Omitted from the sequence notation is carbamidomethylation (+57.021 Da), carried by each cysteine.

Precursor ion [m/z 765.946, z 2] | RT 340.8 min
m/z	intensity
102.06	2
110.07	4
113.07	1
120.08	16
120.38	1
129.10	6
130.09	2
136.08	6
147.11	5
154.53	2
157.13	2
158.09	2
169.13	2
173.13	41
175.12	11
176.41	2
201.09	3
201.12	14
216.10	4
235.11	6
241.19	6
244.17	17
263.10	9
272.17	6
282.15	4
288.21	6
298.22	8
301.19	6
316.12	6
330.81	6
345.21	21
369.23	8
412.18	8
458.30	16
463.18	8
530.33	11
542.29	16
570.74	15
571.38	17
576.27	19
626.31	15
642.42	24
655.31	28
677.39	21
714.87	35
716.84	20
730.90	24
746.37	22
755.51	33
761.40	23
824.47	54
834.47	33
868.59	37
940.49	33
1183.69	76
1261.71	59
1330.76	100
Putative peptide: TVFDEAIIAILTPK
How sure: 99%
Elemental formula: C72H119N15O21 | Cleavages seen: 10 of 13 | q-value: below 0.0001 | Protein: Rho-related GTP-binding protein RhoQ (RHOQ, P17081) | Position in protein: 173-186 | Taxon: Homo sapiens | Measured neutral mass: 1529.877 Da
Explained peaks:
- 102.06: immonium E
- 120.08: immonium F
- 129.10: y1-H2O
- 130.09: y1-NH3
- 147.11: y1
- 173.13: a2
- 201.09: int EA
- 201.12: b2
- 235.11: int FD-CO
- 244.17: y2
- 263.10: int FD
- 316.12: int DEA
- 345.21: y3
- 458.30: y4
- 463.18: int FDEA
- 571.38: y5
- 642.42: y6
- 755.51: y7
- 868.59: y8
- 1183.69: y11
- 1330.76: y12

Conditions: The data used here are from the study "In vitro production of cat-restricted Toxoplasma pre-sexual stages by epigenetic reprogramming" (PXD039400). Species in the dataset: Homo sapiens and Toxoplasma gondii RH. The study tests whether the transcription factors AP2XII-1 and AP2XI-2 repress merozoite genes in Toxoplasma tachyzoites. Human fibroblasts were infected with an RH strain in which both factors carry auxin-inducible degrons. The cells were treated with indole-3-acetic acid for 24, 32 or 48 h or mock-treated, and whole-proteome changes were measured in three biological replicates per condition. Enzymatic digestion was performed using trypsin. Measured on Q Exactive HF.